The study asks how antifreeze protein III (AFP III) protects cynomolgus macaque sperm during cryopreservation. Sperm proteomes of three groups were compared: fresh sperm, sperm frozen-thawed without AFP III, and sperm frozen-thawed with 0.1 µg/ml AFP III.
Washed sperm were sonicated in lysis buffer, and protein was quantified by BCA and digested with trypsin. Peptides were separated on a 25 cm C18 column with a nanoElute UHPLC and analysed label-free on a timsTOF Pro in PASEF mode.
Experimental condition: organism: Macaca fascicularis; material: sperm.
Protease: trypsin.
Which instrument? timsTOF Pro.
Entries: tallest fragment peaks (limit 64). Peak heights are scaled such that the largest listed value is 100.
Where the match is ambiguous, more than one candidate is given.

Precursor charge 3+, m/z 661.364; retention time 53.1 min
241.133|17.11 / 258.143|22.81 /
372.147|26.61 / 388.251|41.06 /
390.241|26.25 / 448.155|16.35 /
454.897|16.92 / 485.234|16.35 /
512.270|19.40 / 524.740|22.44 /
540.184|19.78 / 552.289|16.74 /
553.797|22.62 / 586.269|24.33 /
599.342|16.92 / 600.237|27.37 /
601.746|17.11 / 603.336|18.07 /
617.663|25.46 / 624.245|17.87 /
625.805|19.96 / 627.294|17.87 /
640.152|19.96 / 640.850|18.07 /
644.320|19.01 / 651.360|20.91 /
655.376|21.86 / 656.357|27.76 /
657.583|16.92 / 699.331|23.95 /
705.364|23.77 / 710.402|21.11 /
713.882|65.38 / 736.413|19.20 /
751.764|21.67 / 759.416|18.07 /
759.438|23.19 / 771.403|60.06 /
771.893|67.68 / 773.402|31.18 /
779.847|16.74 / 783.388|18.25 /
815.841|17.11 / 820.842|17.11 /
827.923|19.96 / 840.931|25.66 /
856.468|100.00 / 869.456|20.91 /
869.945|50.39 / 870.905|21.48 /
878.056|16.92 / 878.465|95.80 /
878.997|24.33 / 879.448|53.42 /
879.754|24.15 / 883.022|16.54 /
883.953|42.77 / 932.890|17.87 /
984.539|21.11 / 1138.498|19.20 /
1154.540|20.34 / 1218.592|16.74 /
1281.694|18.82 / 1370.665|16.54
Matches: {"LITIN(deam)QQWKPIEELQK": "80%"}
Assignments:
y2-NH3 258.143
N(deam)QQ internal 372.147
y3 388.251
IN(deam)QQ internal 485.234
y13+++ 552.289
b10-H2O++ 603.336
y10-H2O++ 640.850
y11-NH3++ 705.364
y11++ 713.882
y6 759.416
y12++ 771.403
y13++ 827.923
y7 856.468
y14-H2O++ 869.456
y14-NH3++ 869.945
y14++ 878.465